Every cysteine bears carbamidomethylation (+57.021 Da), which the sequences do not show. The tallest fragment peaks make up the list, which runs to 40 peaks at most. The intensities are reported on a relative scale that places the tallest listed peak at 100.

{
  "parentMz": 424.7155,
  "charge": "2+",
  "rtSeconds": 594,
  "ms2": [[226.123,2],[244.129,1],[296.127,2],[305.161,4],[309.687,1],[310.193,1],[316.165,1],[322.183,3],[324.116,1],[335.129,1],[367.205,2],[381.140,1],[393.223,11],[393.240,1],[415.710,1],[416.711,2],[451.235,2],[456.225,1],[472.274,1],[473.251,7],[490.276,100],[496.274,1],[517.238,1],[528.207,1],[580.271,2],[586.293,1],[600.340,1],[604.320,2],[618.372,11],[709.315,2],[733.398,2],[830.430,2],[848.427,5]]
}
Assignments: 322.183 = y2 +FR, 393.223 = y3 +A, 490.276 = y4 +P, 618.372 = y5 +K, 309.687 = y5++, 733.398 = y6 +D, 367.205 = y6++, 305.161 = y2-NH3, 473.251 = y4-NH3, 415.710 = parent-H2O++, 848.427 = parent, 244.129 = int(DK), 316.165 = int(PAF)
Proposed sequence: DDKPAFR (near certain, 99%)
Mods: none | Calculated monoisotopic mass: 847.4188 Da | Mass error: -2.8 ppm | Explained intensity: 83% | Backbone bonds with an ion: 5 of 6 | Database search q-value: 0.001 | From protein: Caldesmon 1 (Cald1, E9QA15) | Observed mass: 847.416 Da | Order taken from the database: F6-R7

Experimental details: Species of origin: Mus musculus. Sample details: material: bone marrow myeloma cells; treatment: immunoprecipitation with anti-YBX1 antibody; extract: YBX1 immunoprecipitate, in-gel trypsin digest. Peptides were produced with trypsin as the protease. Setup: Q Exactive HF, CID.